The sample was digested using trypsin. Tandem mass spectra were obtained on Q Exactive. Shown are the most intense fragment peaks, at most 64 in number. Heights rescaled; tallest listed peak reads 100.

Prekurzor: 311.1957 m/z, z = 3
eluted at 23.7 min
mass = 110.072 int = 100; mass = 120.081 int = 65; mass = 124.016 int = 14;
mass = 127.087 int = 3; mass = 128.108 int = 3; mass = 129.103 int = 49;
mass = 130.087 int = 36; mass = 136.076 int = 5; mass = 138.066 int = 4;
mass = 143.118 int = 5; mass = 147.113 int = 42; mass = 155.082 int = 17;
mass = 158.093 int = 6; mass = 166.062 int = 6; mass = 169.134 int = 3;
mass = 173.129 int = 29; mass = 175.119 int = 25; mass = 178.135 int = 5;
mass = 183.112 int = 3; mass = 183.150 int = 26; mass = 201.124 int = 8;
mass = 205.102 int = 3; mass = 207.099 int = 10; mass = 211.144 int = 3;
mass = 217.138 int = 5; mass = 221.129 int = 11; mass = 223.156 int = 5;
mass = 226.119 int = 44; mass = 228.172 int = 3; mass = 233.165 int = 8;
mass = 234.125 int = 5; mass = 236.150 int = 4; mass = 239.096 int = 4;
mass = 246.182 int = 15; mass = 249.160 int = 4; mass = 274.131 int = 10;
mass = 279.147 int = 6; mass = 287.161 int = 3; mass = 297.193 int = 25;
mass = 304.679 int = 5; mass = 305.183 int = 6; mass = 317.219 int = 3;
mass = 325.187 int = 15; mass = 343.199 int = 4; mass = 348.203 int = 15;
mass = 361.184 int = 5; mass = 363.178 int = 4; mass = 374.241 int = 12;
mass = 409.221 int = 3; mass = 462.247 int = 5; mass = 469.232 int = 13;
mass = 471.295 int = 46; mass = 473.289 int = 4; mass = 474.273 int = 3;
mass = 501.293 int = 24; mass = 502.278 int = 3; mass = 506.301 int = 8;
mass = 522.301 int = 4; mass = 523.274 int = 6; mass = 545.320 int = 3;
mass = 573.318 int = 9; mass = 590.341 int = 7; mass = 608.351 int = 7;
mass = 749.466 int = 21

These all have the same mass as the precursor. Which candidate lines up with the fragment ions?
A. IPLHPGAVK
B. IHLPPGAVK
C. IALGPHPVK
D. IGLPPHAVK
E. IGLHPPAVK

A (IPLHPGAVK). Matched b and y ions stand at 9 for A, 6 for B, 2 for C, 3 for D and 3 for E.

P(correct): 99%
Peak annotations: {"147.113": "y1", "246.182": "y2", "317.219": "y3", "374.241": "y4", "471.295": "y5", "236.150": "y5^2", "608.351": "y6", "304.679": "y6^2", "211.144": "b2", "129.103": "y1-H2O", "130.087": "y1-NH3", "228.172": "y2-H2O", "183.150": "a2", "226.119": "int PGA", "325.187": "int PGAV", "348.203": "int PLH", "363.178": "int HPGA", "502.278": "int PLHPG", "573.318": "int PLHPGA", "110.072": "immonium H"}